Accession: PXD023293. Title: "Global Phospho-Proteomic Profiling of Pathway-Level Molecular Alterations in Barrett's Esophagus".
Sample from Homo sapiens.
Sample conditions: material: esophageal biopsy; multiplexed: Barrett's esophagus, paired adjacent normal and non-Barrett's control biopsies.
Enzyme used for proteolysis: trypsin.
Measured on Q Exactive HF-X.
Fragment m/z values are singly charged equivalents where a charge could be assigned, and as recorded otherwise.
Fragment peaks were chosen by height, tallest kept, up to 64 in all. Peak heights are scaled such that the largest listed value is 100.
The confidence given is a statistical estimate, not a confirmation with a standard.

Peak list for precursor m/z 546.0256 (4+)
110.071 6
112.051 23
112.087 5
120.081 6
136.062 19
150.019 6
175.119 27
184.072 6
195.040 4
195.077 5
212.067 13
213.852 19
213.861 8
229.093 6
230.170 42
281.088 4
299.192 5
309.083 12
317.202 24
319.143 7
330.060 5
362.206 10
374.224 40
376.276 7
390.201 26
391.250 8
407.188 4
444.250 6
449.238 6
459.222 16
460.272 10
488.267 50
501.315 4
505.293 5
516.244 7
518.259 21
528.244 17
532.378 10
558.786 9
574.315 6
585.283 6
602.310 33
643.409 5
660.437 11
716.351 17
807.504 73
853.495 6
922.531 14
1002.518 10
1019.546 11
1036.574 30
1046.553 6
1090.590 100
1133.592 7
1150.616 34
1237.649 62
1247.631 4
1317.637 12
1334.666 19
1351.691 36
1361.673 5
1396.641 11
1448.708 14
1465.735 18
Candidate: [+229.1629]-SGNNNNNSNNDFQK[+229.1629]R
Estimated probability: 99%
Calculated mass: 2180.0724 Da; Protein match: Thyroid hormone receptor-associated protein 3 (THRAP3, Q9Y2W1); Location: 849-863; Organism: Homo sapiens; Peptide ends: one end was not made by the enzyme
Labelled peaks:
110.071 6 none
112.051 23 none
112.087 5 imm. R-NH3
120.081 6 imm. F
136.062 19 none
150.019 6 none
175.119 27 y1
184.072 6 none
195.040 4 none
195.077 5 none
212.067 13 none
213.852 19 none
213.861 8 none
229.093 6 NN internal
230.170 42 tag ion
281.088 4 none
299.192 5 none
309.083 12 none
317.202 24 b1
319.143 7 none
330.060 5 none
362.206 10 none
374.224 40 b2
376.276 7 none
390.201 26 none
391.250 8 none
407.188 4 none
444.250 6 none
449.238 6 none
459.222 16 none
460.272 10 a3
488.267 50 b3
501.315 4 none
505.293 5 none
516.244 7 none
518.259 21 none
528.244 17 none
532.378 10 y2
558.786 9 none
574.315 6 a4
585.283 6 b4-NH3
602.310 33 b4
643.409 5 y3-NH3
660.437 11 y3
716.351 17 b5
807.504 73 y4
853.495 6 none
922.531 14 y5
1002.518 10 none
1019.546 11 y6-NH3
1036.574 30 y6
1046.553 6 none
1090.590 100 none
1133.592 7 y7-NH3
1150.616 34 y7
1237.649 62 y8
1247.631 4 none
1317.637 12 none
1334.666 19 y9-NH3
1351.691 36 y9
1361.673 5 none
1396.641 11 none
1448.708 14 y10-NH3
1465.735 18 y10